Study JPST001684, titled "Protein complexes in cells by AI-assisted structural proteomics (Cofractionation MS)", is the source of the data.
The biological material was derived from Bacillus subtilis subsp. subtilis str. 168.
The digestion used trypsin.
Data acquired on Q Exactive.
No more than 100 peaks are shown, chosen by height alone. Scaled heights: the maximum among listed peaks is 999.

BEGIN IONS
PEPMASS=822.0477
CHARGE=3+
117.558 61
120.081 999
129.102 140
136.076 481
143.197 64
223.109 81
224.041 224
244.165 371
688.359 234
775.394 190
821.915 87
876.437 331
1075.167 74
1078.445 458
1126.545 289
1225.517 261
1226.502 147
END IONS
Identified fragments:
244.165  y2
688.359  y7
775.394  y8
876.437  y9
1126.545  y11
1078.445  b10
1225.517  b11
129.102  y1-H2O
120.081  imm(F)
136.076  imm(Y)
Proposed peptides:
#1 TADTTRDDMAFLSYTSGTTGQPK, probable, 90%
PTMs: none
Formula: C103H162N28O40S
Bonds covered: 7 of 22
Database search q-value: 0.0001
Protein: Uncharacterized acyl--CoA ligase YtcI (ytcI, C0SPB0)
Organism: Bacillus subtilis
Observed mass: 2463.121 Da
Residues the ladder does not order: T1-A10, S13-Y14, G17-Q21, P22-K23